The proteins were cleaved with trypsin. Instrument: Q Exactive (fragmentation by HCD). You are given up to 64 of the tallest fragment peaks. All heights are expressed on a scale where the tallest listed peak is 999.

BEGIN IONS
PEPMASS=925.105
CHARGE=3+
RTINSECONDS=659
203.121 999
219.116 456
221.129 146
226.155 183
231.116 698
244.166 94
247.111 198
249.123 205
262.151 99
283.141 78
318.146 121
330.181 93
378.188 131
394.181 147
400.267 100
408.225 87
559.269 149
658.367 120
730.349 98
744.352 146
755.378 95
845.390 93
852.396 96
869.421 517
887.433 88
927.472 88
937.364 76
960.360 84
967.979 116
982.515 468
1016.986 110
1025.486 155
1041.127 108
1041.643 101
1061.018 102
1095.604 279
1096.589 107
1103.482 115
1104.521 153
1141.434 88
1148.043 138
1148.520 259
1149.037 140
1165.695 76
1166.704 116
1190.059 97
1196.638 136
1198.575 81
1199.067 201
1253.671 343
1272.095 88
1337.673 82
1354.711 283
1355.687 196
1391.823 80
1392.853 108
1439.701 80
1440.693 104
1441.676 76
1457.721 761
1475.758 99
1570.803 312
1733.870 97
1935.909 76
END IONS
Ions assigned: 400.27 y3, 658.37 y6, 755.38 y7, 869.42 y8, 982.52 y9, 1095.60 y10, 1196.64 y11, 1253.67 y12, 1354.71 y13, 1457.72 y14, 1570.80 y15, 1733.87 y16, 967.98 y19++, 1025.49 y20++, 1061.02 y21++, 1104.52 y22++, 1148.04 y23++, 1198.58 y24++, 1272.10 y25++, 231.12 b2, 378.19 b3, 852.40 y8-NH3, 1337.67 y13-NH3, 1439.70 y14-H2O, 1440.69 y14-NH3, 1016.99 y20-NH3++, 1190.06 y24-NH3++, 203.12 a2, 221.13 int FT-CO, 226.16 int PK, 249.12 int FT, 318.15 int ICT, 1199.07 y24++ isotope
Plausible peptides:
#1 MVFTSSADGGSYICTGTLLNN(-17.03)GNSPKR	55%
#2 MVFTSSADGGSYICTGTLLN(-17.03)NGNSPKR	15%
#3 another sequence or form	30%
Same sequence; the site is what is uncertain.